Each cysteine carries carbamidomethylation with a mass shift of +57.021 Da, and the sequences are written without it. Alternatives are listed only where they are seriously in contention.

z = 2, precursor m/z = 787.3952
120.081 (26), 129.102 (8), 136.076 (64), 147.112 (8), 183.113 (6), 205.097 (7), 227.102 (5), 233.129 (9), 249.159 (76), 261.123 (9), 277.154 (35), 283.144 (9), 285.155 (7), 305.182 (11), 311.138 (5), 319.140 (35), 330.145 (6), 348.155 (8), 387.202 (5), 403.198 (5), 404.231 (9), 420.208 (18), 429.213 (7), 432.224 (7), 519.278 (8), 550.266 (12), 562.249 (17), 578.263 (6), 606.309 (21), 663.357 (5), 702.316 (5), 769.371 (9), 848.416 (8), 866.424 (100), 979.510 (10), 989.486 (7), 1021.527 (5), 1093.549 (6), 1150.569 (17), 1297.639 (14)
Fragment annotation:
  147.112 y1 +K
  305.182 y3 +SA
  420.208 y4 +D
  519.278 y5 +V
  606.309 y6 +S
  769.371 y7 +Y
  866.424 y8 +P
  979.510 y9 +L
  1093.549 y10 +N
  1150.569 y11 +G
  1297.639 y12 +F
  277.154 b2 +LY
  129.102 y1-18
  848.416 y8-18
  578.263 b5-17
  249.159 a2
  205.097 int. FG
  233.129 int. PY-28
  261.123 int. PY
  283.144 int. YF-28
  285.155 int. GNL
  311.138 int. YF
  319.140 int. FGN
  330.145 int. PYS-18
  348.155 int. PYS
  432.224 int. FGNL
  562.249 int. PYSVD
  120.081 imm(F)
  136.076 imm(Y)
Suggested sequence: LYFGNLPYSVDSAK
How sure: near certain, 99%
Precursor error: -4.2 ppm; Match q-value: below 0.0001

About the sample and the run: The sample under study is from Glycine max. Sample details: material: leaf; setting: growth chamber, vermiculite; time: 28 days after planting. Enzyme: trypsin. MS used: Q Exactive HF.